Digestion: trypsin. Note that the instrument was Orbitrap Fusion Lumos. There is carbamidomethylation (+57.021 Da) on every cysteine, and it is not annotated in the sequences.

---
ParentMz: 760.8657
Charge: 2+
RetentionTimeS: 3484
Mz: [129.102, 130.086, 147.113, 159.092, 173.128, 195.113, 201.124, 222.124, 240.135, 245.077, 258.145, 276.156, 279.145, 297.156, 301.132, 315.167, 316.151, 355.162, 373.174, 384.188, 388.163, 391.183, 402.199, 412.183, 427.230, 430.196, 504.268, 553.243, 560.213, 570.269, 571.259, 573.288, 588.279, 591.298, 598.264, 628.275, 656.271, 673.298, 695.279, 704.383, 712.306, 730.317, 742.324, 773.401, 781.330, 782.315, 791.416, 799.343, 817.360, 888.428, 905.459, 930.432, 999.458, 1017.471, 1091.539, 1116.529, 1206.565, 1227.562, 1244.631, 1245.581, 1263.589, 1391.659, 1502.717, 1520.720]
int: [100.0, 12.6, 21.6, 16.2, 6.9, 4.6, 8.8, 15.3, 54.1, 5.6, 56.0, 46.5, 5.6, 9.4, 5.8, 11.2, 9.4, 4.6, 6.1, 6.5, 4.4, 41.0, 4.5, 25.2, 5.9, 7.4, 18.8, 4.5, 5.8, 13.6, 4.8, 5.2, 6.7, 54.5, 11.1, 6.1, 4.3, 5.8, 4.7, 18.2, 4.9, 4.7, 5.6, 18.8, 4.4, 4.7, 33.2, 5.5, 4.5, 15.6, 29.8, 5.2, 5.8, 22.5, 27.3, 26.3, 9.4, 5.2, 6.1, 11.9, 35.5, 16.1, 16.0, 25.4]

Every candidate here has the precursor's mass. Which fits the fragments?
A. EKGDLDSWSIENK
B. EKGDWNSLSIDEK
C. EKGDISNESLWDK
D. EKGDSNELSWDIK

Candidate B. The counts of b and y ions that match are 9 for A, 18 for B, 8 for C and 8 for D.

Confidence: 0.99
Labelled peaks: 129.102 y(1)-H2O, 258.145 b(2), 591.298 y(5), 240.135 b(2)-H2O, 276.156 y(2), 391.183 y(3), 1263.589 y(11), 791.416 y(7), 905.459 y(8), 1091.539 y(9), 1520.720 precursor, 412.183 b(4)-H2O, 1017.471 b(9), 147.113 y(1), 504.268 y(4), 773.401 y(7)-H2O, 704.383 y(6), 159.092 Imm-W, 888.428 y(8)-NH3, 130.086 y(1)-NH3, 1245.581 b(11), 315.167 b(3), 598.264 b(5)-H2O, 1206.565 y(10), 297.156 b(3)-H2O, 316.151 int(SID), 201.124 int(SL), 430.196 b(4), 173.128 int(SL-CO), 373.174 y(3)-H2O, 999.458 b(9)-H2O, 301.132 int(WN), 245.077 int(DE), 799.343 b(7)-H2O, 573.288 y(5)-H2O, 930.432 b(8), 1227.562 b(11)-H2O, 712.306 b(6)-H2O, 730.317 b(6), 402.199 a(4), 388.163 int(WNS)